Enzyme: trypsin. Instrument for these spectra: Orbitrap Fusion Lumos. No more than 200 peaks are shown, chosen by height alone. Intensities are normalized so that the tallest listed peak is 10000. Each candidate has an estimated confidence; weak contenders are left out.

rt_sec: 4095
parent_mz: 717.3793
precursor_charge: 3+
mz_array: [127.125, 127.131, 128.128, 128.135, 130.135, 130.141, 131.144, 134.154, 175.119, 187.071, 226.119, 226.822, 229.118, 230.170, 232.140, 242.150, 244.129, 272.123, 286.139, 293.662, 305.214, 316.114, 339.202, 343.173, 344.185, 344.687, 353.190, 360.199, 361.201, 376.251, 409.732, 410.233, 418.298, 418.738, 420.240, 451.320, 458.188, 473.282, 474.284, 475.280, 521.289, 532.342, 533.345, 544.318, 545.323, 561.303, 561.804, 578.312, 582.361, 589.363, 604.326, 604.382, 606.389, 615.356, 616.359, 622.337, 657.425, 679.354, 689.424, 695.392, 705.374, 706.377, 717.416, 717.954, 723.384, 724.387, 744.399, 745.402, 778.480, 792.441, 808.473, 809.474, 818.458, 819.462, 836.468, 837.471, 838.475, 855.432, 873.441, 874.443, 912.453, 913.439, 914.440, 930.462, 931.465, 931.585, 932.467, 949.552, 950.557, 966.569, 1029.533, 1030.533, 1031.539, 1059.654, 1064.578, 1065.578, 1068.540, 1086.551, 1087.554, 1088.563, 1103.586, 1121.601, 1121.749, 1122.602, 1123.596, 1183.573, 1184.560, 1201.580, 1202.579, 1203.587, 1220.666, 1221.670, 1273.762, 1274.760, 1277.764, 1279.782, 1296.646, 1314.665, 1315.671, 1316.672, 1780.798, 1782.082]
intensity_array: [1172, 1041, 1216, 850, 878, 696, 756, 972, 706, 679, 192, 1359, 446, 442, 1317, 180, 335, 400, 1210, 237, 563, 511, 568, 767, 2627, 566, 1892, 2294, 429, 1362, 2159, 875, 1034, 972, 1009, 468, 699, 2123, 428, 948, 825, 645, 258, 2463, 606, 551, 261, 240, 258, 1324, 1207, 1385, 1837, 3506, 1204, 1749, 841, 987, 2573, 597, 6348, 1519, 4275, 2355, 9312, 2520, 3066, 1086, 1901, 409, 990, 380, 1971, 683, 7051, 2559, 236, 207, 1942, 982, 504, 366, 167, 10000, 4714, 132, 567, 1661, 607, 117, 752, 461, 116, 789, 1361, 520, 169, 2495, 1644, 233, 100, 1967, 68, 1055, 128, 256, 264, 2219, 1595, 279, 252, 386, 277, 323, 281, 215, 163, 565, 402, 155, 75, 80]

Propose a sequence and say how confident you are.
1. [+304.2071]-DTTTIIDGVGEEAAIQGR 99%

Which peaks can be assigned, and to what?
175.119 [y1 +R]; 232.140 [y2 +G]; 360.199 [y3 +Q]; 473.282 [y4 +I]; 544.318 [y5 +A]; 615.356 [y6 +A]; 744.399 [y7 +E]; 873.441 [y8 +E]; 930.462 [y9 +G]; 1029.533 [y10 +V]; 1086.551 [y11 +G]; 1201.580 [y12 +D]; 1314.665 [y13 +I]; 420.240 [b1 +[+304.2071]-D]; 521.289 [b2 +T]; 622.337 [b3 +T]; 723.384 [b4 +T]; 836.468 [b5 +I]; 949.552 [b6 +I]; 1064.578 [b7 +D]; 1121.601 [b8 +G]; 1220.666 [b9 +V]; 343.173 [y3-NH3]; 855.432 [y8-H2O]; 912.453 [y9-H2O]; 913.439 [y9-NH3]; 1068.540 [y11-H2O]; 1183.573 [y12-H2O]; 1184.560 [y12-NH3]; 1296.646 [y13-H2O]; 604.326 [b3-H2O]; 705.374 [b4-H2O]; 818.458 [b5-H2O]; 1103.586 [b8-H2O]; 695.392 [a4]; 808.473 [a5]; 187.071 [int(GE)]; 229.118 [int(ID)]; 242.150 [int(IQ)]; 272.123 [int(DGV)]; 286.139 [int(IDG)]; 316.114 [int(GEE)]; 305.214 [cleaved tag]; 127.125 [reporter]; 127.131 [reporter]; 128.128 [reporter]; 128.135 [reporter]; 130.135 [reporter]; 130.141 [reporter]; 131.144 [reporter]; 134.154 [reporter]; 361.201 [y3 isotope]; 474.284 [y4 isotope]; 545.323 [y5 isotope]; 616.359 [y6 isotope]; 706.377 [b4-H2O isotope]; 724.387 [b4 isotope]; 745.402 [y7 isotope]; 809.474 [a5 isotope]; 819.462 [b5-H2O isotope]; 837.471 [b5 isotope]; 838.475 [b5 2nd isotope]; 874.443 [y8 isotope]; 914.440 [y9-NH3 isotope]; 931.465 [y9 isotope]; 932.467 [y9 2nd isotope]; 950.557 [b6 isotope]; 1030.533 [y10 isotope]; 1031.539 [y10 2nd isotope]; 1065.578 [b7 isotope]; 1087.554 [y11 isotope]; 1088.563 [y11 2nd isotope]; 1122.602 [b8 isotope]; 1123.596 [b8 2nd isotope]; 1202.579 [y12 isotope]; 1203.587 [y12 2nd isotope]; 1315.671 [y13 isotope]; 1316.672 [y13 2nd isotope]

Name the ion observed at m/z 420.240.
At m/z 420.240: b1, corresponding to the first residue (D), charge 1+.

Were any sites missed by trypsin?
Missed cleavages: none.

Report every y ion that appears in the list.
y1, y2, y3, y4, y5, y6, y7, y8, y9, y10, y11, y12 and y13.